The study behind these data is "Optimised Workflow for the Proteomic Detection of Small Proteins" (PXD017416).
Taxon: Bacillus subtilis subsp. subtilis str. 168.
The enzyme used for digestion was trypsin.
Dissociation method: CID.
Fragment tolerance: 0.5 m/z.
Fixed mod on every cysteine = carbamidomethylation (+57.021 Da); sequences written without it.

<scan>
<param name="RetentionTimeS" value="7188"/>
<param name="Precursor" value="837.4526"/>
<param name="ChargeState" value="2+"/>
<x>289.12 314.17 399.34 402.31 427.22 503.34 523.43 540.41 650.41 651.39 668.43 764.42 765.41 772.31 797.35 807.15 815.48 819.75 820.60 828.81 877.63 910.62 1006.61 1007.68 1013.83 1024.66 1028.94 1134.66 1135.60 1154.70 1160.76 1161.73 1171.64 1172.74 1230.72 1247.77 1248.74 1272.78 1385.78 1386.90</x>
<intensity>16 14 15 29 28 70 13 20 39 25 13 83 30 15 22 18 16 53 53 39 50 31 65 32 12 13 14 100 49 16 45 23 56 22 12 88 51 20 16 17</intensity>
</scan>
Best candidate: AQNIIQELNFTLNR
Chance of being right: 99%
Molecular formula: C73H120N22O23
Theoretical neutral mass: 1672.8897 Da
Bonds covered: 10 of 13
Taxon: Bacillus subtilis
Measured neutral mass: 1672.891 Da
Residues whose order the peaks leave open: A1-N3, N13-R14
Interpreted peaks: 289.12 -> y2, 402.31 -> y3, 503.34 -> y4, 650.41 -> y5, 764.42 -> y6, 877.63 -> y7, 1006.61 -> y8, 1134.66 -> y9, 1247.77 -> y10, 314.17 -> b3, 427.22 -> b4, 540.41 -> b5, 668.43 -> b6, 797.35 -> b7, 910.62 -> b8, 1024.66 -> b9, 1171.64 -> b10, 1272.78 -> b11, 1385.78 -> b12, 1230.72 -> y10-NH3, 523.43 -> b5-NH3, 1154.70 -> b10-NH3, 399.34 -> a4, 828.81 -> precursor-H2O++, 765.41 -> y6 iso1, 1007.68 -> y8 iso1, 1135.60 -> y9 iso1, 1172.74 -> b10 iso1, 1248.74 -> y10 iso1